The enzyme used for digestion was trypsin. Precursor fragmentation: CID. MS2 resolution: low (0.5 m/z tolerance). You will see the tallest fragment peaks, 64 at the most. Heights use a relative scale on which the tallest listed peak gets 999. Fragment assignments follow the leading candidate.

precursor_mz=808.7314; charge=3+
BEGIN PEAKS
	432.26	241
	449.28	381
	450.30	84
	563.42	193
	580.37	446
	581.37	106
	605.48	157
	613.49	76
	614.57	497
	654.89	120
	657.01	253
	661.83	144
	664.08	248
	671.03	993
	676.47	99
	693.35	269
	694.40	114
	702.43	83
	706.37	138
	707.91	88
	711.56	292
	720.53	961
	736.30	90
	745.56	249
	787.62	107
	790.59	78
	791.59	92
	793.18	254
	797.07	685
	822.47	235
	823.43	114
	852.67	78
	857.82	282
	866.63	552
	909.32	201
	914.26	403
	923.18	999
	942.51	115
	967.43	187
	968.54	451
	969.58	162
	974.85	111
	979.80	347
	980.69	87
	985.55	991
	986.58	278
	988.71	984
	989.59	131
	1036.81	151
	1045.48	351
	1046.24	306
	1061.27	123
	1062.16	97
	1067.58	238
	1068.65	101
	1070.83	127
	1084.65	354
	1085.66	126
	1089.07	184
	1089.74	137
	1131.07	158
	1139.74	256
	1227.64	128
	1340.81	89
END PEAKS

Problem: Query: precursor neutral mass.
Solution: Using (m/z − 1.00728) × 3, the mass is 2423.172 Da.

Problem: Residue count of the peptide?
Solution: Number of residues: 22.

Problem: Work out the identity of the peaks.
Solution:
449.28  y4+
580.37  y5+
693.35  y6+
822.47  y7+
985.55  y8+
1084.65  y9+
657.01  y11++
1227.64  b12+
614.57  b12++
1340.81  b13+
671.03  b13++
720.53  b14++
866.63  b16++
923.18  b17++
988.71  b18++
1045.48  b19++
1089.07  b20++
1139.74  b21++
432.26  y4-NH3+
968.54  y8-NH3+
1067.58  y9-NH3+
1061.27  y19-H2O++
605.48  b12-H2O++
711.56  b14-H2O++
914.26  b17-H2O++
450.30  y4+ iso1
581.37  y5+ iso1
694.40  y6+ iso1
969.58  y8-NH3+ iso1
986.58  y8+ iso1
1068.65  y9-NH3+ iso1
1085.66  y9+ iso1

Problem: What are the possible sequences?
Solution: TALPHYGTAEADIVYELMNSTK
Match confidence: confident, 99%

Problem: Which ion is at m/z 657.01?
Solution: The peak at m/z 657.01 is the ion y11++, which here means the last 11 residues (DIVYELMNSTK), charge 2+.

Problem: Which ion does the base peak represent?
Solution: m/z 923.18 corresponds to b17++, i.e. the first 17 residues (TALPHYGTAEADIVYEL), charge 2+.

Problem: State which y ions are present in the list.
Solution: y4, y5, y6, y7, y8, y9 and y11.